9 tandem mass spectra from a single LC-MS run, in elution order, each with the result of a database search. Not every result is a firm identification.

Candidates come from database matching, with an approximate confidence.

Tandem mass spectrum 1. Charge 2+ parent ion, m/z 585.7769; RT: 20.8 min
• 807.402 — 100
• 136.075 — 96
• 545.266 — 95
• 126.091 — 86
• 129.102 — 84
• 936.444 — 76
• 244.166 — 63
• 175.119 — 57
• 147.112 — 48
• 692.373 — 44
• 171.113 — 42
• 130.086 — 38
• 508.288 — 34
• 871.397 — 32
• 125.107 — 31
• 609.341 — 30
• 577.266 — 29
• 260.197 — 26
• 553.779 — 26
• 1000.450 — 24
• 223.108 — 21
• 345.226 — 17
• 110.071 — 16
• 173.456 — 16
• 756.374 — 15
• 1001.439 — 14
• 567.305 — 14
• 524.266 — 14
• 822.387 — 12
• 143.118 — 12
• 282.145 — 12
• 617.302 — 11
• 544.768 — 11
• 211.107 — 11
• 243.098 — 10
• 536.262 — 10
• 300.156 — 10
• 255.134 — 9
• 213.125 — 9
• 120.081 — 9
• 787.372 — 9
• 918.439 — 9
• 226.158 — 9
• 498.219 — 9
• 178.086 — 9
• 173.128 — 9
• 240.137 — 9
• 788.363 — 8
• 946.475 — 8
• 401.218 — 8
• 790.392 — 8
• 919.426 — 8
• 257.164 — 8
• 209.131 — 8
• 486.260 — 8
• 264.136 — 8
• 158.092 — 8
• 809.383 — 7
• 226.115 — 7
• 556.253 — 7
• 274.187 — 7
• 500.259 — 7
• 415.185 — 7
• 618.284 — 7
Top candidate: (+42.01)-KEDM(+15.99)TYAVR (moderate) or K(+42.01)EDM(+15.99)TYAVR (very low)
The doubt is over which residue is modified.
Organism: Mus musculus
Ions assigned (top candidate): 807.40 [y7-CH4SO] | 136.08 [imm. Y] | 936.44 [y8-CH4SO] | 175.12 [y1] | 692.37 [y6-CH4SO] | 171.11 [b1] | 508.29 [y4] | 871.40 [y7] | 609.34 [y5] | 577.27 [p-NH3²⁺] | 553.78 [p-CH4SO²⁺] | 1000.45 [y8] | 345.23 [y3] | 756.37 [y6] | 143.12 [a1] | 282.15 [b2-H2O] | 300.16 [b2] | 498.22 [b4-CH4SO] | 257.16 [y2-NH3] | 158.09 [y1-NH3] | 274.19 [y2] | 415.19 [b3]

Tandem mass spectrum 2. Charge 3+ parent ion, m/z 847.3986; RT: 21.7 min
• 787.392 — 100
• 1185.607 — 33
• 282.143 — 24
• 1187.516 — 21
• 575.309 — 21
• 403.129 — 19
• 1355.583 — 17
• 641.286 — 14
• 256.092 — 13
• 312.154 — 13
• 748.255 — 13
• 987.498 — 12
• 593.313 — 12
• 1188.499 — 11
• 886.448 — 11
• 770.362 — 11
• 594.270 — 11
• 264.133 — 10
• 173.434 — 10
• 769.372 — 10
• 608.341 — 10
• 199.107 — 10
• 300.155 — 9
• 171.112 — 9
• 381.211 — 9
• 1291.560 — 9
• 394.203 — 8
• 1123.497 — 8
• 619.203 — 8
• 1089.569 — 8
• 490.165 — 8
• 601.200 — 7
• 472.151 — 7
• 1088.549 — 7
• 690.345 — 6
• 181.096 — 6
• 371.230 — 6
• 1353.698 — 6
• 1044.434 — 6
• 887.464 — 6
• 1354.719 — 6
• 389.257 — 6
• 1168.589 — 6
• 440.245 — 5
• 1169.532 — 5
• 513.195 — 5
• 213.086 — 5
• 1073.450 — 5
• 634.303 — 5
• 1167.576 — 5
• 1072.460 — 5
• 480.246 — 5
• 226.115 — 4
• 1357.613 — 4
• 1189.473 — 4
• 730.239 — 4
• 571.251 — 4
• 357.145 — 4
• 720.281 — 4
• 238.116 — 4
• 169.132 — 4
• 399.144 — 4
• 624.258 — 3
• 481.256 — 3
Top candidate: (+42.01)-GGDMSEEKPVDPAPTTVPDGENKK (very high)
Theoretical neutral mass: 2539.1748 Da | Precursor mass error: -0.3 ppm | Intensity explained: 67% | Organism: Mus musculus
Ions assigned: 787.39 [y7] | 1185.61 [y11] | 282.14 [int PTT-H2O] | 575.31 [y5] | 403.13 [b4] | 1355.58 [b13] | 641.29 [int PDGENK] | 312.15 [int PVD] | 748.26 [b7] | 987.50 [y9] | 593.31 [y11²⁺] | 886.45 [y8] | 770.36 [y7-NH3] | 769.37 [y7-H2O] | 199.11 [int PT] | 300.16 [int PTT] | 171.11 [int PT-CO] | 394.20 [y7²⁺] | 619.20 [b6] | 490.17 [b5] | 601.20 [b6-H2O] | 472.15 [b5-H2O] | 1088.55 [y10] | 690.35 [y6] | 181.10 [int PT-H2O] | 1353.70 [y13] | 389.26 [y3] | 1168.59 [y11-NH3] | 513.20 [int PDGEN] | 213.09 [int DP] | 1072.46 [b10] | 480.25 [int PVDPA] | 730.24 [b7-H2O]

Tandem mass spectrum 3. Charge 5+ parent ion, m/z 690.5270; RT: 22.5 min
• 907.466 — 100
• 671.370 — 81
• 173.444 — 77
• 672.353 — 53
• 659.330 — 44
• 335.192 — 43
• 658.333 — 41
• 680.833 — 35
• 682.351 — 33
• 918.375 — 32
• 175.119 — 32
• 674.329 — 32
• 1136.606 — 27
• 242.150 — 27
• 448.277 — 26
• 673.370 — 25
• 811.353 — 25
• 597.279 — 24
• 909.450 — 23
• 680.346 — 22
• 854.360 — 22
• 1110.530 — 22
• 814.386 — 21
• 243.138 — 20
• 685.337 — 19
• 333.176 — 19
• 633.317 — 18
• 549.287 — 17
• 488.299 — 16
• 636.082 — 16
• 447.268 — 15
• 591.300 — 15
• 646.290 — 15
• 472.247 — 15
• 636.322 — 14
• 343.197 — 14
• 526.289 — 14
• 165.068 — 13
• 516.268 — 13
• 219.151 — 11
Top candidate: unidentified

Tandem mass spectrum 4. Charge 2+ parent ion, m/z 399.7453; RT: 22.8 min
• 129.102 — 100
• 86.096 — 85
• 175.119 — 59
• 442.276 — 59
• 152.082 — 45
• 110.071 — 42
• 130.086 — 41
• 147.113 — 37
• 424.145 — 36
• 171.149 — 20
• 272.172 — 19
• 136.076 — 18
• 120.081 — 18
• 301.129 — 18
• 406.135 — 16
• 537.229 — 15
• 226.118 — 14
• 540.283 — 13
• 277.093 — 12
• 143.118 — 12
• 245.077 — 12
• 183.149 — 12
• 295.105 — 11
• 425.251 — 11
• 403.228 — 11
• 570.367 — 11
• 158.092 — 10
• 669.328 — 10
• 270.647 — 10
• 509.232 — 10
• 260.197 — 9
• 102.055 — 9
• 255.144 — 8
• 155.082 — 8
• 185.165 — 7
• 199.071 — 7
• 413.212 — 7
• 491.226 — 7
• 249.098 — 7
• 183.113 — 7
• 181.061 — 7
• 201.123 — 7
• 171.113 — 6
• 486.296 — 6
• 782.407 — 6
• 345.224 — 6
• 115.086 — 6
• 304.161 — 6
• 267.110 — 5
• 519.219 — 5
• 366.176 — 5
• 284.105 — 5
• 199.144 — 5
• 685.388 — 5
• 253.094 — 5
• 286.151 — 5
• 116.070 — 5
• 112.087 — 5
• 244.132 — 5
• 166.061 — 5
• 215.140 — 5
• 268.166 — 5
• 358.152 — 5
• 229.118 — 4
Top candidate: KLDPGLR (low)
Ions assigned: 86.10 [imm. L/I] | 175.12 [y1] | 442.28 [y4] | 540.28 [y5-NH3] | 425.25 [y4-NH3] | 158.09 [y1-NH3] | 270.65 [y5-NH3²⁺] | 345.22 [y3] | 112.09 [imm. R-NH3] | 268.17 [int PGL]

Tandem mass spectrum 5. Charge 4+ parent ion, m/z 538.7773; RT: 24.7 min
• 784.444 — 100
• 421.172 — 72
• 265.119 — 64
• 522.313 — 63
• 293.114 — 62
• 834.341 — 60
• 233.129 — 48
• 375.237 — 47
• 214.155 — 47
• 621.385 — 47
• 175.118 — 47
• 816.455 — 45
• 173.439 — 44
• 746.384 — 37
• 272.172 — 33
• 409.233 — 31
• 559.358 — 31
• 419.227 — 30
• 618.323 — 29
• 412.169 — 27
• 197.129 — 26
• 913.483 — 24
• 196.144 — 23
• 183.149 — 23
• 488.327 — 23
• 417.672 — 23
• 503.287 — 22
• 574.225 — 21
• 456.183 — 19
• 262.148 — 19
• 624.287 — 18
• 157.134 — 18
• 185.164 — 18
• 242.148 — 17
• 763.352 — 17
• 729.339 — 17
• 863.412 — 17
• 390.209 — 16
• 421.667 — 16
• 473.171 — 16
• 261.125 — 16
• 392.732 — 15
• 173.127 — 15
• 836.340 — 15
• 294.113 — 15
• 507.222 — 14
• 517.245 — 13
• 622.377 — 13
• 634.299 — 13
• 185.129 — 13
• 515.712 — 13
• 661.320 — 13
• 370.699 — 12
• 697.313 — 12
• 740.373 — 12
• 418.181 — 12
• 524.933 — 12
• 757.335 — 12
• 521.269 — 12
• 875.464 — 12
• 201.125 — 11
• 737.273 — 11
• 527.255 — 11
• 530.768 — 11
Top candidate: unknown

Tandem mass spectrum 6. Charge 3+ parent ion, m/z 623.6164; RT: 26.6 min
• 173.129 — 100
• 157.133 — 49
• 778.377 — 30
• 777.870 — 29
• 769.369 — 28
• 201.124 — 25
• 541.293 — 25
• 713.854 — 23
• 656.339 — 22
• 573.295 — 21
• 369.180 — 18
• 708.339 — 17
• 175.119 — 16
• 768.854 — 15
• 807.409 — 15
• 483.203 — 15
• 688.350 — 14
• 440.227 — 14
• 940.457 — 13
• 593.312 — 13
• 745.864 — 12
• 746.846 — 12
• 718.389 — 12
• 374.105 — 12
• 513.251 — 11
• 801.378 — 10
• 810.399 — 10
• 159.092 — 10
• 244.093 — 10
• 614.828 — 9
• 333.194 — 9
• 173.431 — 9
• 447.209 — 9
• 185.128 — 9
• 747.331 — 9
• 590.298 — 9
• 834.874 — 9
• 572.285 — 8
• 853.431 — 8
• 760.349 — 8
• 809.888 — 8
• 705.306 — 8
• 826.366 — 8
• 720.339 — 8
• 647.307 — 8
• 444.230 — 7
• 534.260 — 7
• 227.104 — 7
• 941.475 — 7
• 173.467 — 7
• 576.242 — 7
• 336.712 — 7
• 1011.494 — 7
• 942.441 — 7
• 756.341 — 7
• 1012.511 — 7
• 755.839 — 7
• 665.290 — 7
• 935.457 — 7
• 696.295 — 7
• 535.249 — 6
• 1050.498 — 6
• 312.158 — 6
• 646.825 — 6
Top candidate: not identified

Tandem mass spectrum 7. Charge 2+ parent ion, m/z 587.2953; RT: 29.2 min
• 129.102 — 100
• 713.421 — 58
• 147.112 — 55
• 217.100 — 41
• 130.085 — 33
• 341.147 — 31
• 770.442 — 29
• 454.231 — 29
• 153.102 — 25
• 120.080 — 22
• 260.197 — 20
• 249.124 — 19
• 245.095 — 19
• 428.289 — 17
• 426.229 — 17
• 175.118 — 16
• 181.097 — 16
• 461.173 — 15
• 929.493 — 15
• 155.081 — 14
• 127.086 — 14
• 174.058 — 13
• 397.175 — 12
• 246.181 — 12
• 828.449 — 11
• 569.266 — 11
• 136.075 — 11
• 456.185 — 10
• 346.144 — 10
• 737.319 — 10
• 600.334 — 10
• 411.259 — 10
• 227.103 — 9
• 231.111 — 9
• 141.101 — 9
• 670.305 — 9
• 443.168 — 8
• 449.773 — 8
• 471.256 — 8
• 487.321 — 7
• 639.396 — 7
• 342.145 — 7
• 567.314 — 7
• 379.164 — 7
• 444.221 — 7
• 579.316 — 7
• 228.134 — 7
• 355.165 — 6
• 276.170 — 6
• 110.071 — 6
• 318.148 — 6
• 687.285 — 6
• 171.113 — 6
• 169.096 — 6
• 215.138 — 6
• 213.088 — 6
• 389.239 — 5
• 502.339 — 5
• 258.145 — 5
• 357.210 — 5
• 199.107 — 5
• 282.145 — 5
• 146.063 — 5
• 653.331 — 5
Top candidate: no reliable match

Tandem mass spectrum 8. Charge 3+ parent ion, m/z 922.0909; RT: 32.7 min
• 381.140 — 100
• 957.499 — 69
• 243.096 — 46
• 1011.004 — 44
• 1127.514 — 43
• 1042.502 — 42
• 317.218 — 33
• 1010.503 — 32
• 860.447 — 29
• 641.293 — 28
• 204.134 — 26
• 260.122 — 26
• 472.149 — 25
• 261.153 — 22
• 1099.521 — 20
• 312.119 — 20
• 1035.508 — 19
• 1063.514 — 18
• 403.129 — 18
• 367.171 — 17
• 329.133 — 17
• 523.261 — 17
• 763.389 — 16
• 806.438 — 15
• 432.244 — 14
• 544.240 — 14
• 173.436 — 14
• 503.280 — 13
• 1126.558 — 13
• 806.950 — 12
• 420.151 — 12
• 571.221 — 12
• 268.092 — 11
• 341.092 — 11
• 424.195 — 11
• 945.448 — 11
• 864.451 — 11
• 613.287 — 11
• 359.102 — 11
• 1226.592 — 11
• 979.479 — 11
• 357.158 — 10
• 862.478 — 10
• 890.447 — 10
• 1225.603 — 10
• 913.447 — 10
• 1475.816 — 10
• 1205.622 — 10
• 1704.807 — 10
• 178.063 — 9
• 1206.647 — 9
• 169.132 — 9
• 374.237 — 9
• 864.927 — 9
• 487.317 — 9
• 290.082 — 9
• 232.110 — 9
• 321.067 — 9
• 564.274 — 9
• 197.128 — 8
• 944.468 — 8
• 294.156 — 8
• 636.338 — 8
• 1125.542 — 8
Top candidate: none found

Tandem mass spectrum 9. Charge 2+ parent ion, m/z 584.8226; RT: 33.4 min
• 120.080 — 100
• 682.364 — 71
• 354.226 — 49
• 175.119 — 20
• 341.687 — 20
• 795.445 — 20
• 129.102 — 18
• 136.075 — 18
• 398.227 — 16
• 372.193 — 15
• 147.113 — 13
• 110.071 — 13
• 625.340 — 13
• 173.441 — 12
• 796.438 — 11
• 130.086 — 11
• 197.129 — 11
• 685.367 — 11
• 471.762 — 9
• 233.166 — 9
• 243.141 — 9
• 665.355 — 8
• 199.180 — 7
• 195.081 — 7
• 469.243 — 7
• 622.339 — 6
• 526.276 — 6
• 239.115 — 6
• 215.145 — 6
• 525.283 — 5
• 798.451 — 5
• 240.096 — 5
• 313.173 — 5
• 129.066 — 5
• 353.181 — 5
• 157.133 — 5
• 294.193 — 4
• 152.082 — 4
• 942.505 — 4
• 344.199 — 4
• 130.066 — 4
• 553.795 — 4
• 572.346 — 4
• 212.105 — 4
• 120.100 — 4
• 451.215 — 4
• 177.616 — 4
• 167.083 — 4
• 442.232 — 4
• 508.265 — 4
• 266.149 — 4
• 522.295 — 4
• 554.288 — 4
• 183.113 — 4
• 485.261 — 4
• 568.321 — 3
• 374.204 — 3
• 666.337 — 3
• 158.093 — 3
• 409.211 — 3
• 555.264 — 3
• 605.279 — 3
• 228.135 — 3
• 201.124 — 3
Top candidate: unidentified

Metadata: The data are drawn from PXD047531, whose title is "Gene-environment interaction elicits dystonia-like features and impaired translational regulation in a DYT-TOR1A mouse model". Species of origin: Mus musculus. Conditions of this sample: material: cerebral cortex; treatment: naive (no nerve injury); fraction: 5. The peptides come from proteins digested with trypsin. MS/MS on Orbitrap Fusion, fragmentation by HCD.